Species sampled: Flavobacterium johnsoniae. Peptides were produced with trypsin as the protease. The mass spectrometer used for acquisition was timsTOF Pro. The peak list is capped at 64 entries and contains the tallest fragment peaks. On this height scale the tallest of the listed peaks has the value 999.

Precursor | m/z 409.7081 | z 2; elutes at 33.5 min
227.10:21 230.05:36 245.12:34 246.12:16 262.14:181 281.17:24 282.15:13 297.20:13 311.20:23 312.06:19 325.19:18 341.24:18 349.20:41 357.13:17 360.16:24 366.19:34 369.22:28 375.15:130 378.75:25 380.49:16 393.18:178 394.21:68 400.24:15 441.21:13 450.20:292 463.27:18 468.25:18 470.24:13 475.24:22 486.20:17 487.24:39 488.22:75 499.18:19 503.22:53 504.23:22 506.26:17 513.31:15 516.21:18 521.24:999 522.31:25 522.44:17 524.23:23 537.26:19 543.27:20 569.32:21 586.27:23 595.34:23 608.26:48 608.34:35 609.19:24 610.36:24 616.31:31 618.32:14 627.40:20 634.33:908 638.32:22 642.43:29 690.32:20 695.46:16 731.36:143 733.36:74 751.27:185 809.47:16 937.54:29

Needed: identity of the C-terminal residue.
Residue: lysine (K).

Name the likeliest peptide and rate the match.
SPLAGMDK (confidence 99%)

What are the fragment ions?
* 262.14 = y2
* 393.18 = y3
* 450.20 = y4
* 521.24 = y5
* 634.33 = y6
* 366.19 = y7++
* 369.22 = b4
* 245.12 = y2-NH3
* 616.31 = y6-H2O
* 470.24 = int PLAGM

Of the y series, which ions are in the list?
y2, y3, y4, y5, y6 and y7.

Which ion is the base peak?
Ion: y5. m/z: 521.24. Corresponds to the last 5 residues (AGMDK), charge 1+.

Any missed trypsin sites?
It has none.

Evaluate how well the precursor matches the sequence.
From the calculated m/z, 409.7075, an error of +1.5 ppm follows.